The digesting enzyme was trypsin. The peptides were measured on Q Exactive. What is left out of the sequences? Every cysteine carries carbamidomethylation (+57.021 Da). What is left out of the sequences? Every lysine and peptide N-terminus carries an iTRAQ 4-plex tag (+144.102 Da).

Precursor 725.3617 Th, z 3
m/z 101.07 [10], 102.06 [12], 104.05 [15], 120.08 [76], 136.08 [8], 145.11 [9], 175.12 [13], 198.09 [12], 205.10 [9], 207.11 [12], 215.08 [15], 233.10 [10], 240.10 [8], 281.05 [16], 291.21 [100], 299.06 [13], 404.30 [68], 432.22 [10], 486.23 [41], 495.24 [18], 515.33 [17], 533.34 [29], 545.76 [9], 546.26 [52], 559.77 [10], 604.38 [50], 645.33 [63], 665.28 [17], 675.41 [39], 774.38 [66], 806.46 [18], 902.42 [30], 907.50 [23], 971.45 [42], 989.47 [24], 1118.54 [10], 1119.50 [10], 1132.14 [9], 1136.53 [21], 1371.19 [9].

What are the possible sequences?
N[Deamidated]ATNVEQSFMTMAAEIK
Confidence in the match: 0.95

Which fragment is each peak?
101.07  immonium Q
102.06  immonium E
104.05  immonium M
120.08  immonium F
145.11  cleaved tag
205.10  int. MT-CO
215.08  int. MT-H2O
233.10  int. MT
291.21  y1
404.30  y2
432.22  b3
515.33  y3-H2O
533.34  y3
546.26  b4
604.38  y4
645.33  b5
675.41  y5
774.38  b6
806.46  y6
902.42  b7
907.50  y7
971.45  b8-H2O
989.47  b8
1119.50  b9-NH3
1136.53  b9

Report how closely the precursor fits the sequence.
That is an error of -0.3 ppm, since the calculated m/z is 725.3619.

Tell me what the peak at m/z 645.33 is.
m/z 645.33 is labelled b5, which refers to the first 5 residues (NATNV), charge 1+.

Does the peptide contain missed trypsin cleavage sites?
There are none.

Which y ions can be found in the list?
y1, y2, y3, y4, y5, y6 and y7.